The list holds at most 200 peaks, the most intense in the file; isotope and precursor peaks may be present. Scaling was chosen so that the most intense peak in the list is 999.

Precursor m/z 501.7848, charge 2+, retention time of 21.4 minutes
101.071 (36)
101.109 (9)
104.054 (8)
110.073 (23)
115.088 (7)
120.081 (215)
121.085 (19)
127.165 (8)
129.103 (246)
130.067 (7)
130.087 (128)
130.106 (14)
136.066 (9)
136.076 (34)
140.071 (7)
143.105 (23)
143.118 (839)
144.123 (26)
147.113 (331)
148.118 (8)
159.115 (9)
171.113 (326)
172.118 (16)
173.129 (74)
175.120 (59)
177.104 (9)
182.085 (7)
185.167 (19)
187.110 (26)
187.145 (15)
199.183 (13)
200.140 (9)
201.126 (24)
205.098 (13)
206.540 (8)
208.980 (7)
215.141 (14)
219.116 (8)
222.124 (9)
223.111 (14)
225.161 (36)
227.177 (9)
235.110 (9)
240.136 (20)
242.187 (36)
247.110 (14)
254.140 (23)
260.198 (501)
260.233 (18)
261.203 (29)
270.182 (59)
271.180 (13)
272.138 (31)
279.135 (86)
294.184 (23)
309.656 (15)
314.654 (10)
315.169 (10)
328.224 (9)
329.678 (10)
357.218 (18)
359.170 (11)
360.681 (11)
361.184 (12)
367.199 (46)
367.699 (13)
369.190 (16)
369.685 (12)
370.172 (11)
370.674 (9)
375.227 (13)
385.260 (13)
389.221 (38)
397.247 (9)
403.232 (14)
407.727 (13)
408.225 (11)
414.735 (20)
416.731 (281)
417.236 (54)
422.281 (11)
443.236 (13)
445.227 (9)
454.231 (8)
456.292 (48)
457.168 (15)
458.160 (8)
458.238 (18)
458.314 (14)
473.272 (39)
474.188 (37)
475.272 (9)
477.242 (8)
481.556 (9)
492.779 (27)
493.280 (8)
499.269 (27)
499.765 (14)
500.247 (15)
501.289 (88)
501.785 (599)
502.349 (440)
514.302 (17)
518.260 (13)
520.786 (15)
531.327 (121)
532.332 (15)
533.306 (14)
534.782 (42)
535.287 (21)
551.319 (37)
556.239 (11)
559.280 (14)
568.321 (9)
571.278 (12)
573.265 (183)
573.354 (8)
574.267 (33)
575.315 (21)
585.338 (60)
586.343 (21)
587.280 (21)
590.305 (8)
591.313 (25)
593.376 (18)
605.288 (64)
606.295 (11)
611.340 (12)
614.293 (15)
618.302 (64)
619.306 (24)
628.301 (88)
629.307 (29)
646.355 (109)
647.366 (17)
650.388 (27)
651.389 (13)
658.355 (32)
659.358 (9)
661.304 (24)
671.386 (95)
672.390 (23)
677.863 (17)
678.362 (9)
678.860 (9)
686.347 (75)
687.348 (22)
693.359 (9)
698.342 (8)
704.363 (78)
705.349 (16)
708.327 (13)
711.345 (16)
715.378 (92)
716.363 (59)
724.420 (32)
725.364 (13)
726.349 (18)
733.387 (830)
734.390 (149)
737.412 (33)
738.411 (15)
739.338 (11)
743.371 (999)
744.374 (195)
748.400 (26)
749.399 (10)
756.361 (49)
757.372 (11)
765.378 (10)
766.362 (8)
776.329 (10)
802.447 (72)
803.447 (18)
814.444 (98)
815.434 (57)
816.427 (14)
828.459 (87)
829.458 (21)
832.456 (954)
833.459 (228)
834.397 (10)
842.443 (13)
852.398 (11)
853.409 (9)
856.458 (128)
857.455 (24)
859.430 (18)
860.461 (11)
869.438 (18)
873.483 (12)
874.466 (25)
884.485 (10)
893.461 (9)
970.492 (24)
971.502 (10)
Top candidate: GIVSDRDIK (0.99)
Molecular formula: C42H75N13O15 | Calculated monoisotopic mass: 1001.5506 Da | Intensity explained: 68% | Backbone bonds with an ion: 8 of 8 | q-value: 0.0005 | Precursor neutral mass: 1001.555 Da | Termini: one end was not made by the enzyme | Residues the ladder does not order: none
Fragment assignments:
imm K: 101.109
y1-H2O: 129.103
y1-NH3: 130.087
y1-H2O isotope: 130.106
a2: 143.118
a2 isotope: 144.123
y1: 147.113
y1 isotope: 148.118
internal VS-CO: 159.115
b2: 171.113
b2 isotope: 172.118
internal VS: 187.110
a3: 242.187
y2: 260.198
y2 isotope: 261.203
b3: 270.182
internal DR: 272.138
y5-NH3++: 315.169
b4: 357.218
internal SDR: 359.170
y6++: 367.199
y6++ isotope: 367.699
y3: 375.227
y7-H2O++: 407.727
y7-H2O++ isotope: 408.225
y7++: 416.731
y7++ isotope: 417.236
b5-H2O: 454.231
internal VSDR: 458.238
y8++: 473.272
parent-H2O++: 492.779
parent-H2O++ isotope: 493.280
internal DRDI: 500.247
parent++: 501.785
y4-NH3: 514.302
y4: 531.327
y4 isotope: 532.332
y5: 646.355
y6-H2O: 715.378
y6-NH3: 716.363
b7-H2O: 725.364
b7-NH3: 726.349
y6: 733.387
y6 isotope: 734.390
b7: 743.371
b7 isotope: 744.374
y7-H2O: 814.444
y7-NH3: 815.434
a8: 828.459
a8 isotope: 829.458
y7: 832.456
y7 isotope: 833.459
b8: 856.458
b8 isotope: 857.455

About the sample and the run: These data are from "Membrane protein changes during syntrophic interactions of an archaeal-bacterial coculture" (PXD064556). Organisms in this study: Nitratidesulfovibrio vulgaris str. Hildenborough and Methanococcus maripaludis S2. Conditions of this sample: material: whole cells; medium: CCMA medium, anaerobic, 37 °C; time: stationary phase. Cleavage enzyme: trypsin. Spectra from Orbitrap Exploris 480, fragmentation method HCD.